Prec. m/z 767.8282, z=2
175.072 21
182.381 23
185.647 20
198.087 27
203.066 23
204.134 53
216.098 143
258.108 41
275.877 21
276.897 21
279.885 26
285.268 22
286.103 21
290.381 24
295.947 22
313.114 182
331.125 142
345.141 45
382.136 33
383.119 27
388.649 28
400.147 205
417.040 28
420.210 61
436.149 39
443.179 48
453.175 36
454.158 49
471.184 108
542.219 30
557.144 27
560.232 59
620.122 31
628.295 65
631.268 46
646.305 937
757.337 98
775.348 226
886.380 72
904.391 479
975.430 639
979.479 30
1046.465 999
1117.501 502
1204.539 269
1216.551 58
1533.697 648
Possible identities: {"DSQSAAAEEPETDGK": 0.99}
PTMs: none
Formula: C60H95N17O30
Precursor mass error: -0.8 ppm
Matched intensity: 80%
Cleavages seen: 10 of 14
From protein: Protein PRRC2A (Prrc2a, Q7TSC1)
Position in protein: 360-374
Measured neutral mass: 1533.642 Da
Residues the ladder does not order: D1-S2, P10-E11, T12-D13, G14-K15
Labelled peaks: 175.072 is a2 | 198.087 is int SQ-H2O | 203.066 is b2 | 204.134 is y2 | 216.098 is int SQ | 313.114 is b3-H2O | 331.125 is b3 | 400.147 is b4-H2O | 420.210 is y4 | 443.179 is int PETD | 471.184 is b5-H2O | 542.219 is b6-H2O | 560.232 is b6 | 628.295 is y6-H2O | 631.268 is b7 | 646.305 is y6 | 757.337 is y7-H2O | 775.348 is y7 | 886.380 is y8-H2O | 904.391 is y8 | 975.430 is y9 | 1046.465 is y10 | 1117.501 is y11 | 1204.539 is y12

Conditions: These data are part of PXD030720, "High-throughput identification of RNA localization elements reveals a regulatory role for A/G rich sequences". The sample originates from Mus musculus. Sample conditions: material: RNA pull-down eluate from differentiated neuronal cell lysate; extract: desthiobiotinylated RNA affinity purification. The protein sample was treated with trypsin for digestion. Instrument for these spectra: Q Exactive HF. Fragments with a clear isotope pattern were recalculated as singly charged ions.